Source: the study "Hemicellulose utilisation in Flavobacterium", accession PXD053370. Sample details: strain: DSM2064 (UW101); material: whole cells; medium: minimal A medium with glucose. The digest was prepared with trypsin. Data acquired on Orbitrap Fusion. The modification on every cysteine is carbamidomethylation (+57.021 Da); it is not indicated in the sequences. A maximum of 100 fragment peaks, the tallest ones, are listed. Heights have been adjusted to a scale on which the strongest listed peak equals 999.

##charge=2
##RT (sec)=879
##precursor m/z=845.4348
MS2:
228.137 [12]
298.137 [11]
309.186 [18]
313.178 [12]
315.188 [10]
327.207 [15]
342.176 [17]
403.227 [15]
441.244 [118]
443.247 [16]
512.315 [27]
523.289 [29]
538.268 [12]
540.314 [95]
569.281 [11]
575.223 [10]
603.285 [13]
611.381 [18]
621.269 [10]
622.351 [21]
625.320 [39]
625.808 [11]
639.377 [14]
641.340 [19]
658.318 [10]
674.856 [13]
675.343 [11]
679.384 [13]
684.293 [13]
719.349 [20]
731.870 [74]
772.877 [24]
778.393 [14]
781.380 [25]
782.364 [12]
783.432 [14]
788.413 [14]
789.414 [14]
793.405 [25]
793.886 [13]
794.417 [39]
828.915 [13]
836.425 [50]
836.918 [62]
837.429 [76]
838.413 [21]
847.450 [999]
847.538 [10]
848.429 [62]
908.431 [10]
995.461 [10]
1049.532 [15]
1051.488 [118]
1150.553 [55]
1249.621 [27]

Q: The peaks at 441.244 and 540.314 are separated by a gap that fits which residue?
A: The observed gap, 99.070, agrees with the residue mass of valine (V), 99.068.

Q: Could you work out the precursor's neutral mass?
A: 1688.855 Da, the result of (m/z minus 1.00728) times 2.

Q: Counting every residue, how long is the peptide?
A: The peptide has 16 residues.

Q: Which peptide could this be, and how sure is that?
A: NLNVVVGSEHTHGAQK - 0.99

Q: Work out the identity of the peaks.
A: 228.137 b2, 342.176 b3, 403.227 y4, 441.244 b4, 512.315 a5, 523.289 b5-NH3, 540.314 b5, 611.381 a6, 622.351 b6-NH3, 625.320 y12^2, 639.377 b6, 641.340 y6, 674.856 y13^2, 679.384 b7-NH3, 731.870 y14^2, 778.393 y7, 783.432 b8, 788.413 y15^2, 836.425 parent-H2O^2, 836.918 parent-NH3^2, 1049.532 b10, 1051.488 y10, 1150.553 y11, 1249.621 y12

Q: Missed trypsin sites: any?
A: Zero.

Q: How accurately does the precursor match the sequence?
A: m/z calculated: 845.4370. Resulting error: -2.6 ppm.

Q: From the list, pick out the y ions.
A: y4, y6, y7, y10, y11, y12, y13, y14 and y15.

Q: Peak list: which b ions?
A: b2, b3, b4, b5, b6, b8 and b10.